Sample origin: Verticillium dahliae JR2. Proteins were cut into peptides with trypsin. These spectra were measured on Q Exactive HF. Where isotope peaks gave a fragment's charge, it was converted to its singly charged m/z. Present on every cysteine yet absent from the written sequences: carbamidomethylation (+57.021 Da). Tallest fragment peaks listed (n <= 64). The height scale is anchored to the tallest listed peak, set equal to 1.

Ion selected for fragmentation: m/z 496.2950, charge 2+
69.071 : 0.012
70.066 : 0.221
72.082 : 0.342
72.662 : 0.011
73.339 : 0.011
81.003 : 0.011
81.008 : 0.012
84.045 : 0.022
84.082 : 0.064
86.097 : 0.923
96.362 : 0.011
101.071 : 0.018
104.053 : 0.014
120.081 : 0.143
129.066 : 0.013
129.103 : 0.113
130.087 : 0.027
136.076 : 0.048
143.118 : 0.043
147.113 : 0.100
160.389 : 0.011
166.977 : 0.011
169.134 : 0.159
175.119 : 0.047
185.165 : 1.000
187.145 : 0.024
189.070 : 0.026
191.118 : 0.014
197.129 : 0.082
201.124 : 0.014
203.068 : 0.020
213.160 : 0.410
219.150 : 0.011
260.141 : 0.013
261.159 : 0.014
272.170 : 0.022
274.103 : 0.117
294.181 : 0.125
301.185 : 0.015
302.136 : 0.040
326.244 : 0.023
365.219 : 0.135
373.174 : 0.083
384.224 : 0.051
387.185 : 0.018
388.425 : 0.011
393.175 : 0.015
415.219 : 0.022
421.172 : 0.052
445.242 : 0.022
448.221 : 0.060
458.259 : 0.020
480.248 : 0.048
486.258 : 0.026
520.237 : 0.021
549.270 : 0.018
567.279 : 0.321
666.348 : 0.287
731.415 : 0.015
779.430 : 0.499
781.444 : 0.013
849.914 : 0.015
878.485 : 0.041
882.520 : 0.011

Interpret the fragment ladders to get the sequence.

The precursor ion at m/z 496.2950 carries charge 2+, so its neutral mass is 990.575 Da.

For the y series, read from the C-terminus and start from water plus a proton (19.018):
y1 147.113: +128.095 = K
y2 294.181: +147.068 = F
y3 365.219: +71.038 = A
y4 480.248: +115.029 = D
y5 567.279: +87.031 = S
y6 666.348: +99.069 = V
y7 779.430: +113.082 = L/I
MH+ exceeds the last y ion by 212.15, corresponding to perhaps L/I + V (order unknown)

b series | from N-terminus | start H+ (1.007):
b2 213.160: +212.153 = perhaps L/I + V (order unknown)
b3 326.244: +113.084 = L/I

Sequence with mass gaps: [gap 212.153]LVSDAFK. Mass does not tell L from I, so L stands for either.

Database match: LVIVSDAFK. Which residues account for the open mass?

LV weighs 212.152, for the gap of 212.153.
The whole peptide comes to 990.575 Da, against 990.575 measured.

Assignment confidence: 99%
Peak annotations:
| m/z | ion |
|---|---|
| 185.165 | a2 |
| 86.097 | immonium L/I |
| 779.430 | y7 |
| 213.160 | b2 |
| 72.082 | immonium V |
| 567.279 | y5 |
| 666.348 | y6 |
| 120.081 | immonium F |
| 365.219 | y3 |
| 294.181 | y2 |
| 274.103 | internal-SDA |
| 129.103 | y1-H2O |
| 147.113 | y1 |
| 373.174 | internal-VSDA |
| 84.082 | immonium K-NH3 |
| 421.172 | internal-SDAF |
| 480.248 | y4 |
| 302.136 | internal-VSD |
| 130.087 | y1-NH3 |
| 326.244 | b3 |
| 415.219 | internal-IVSD |
| 203.068 | internal-SD |
| 549.270 | y5-H2O |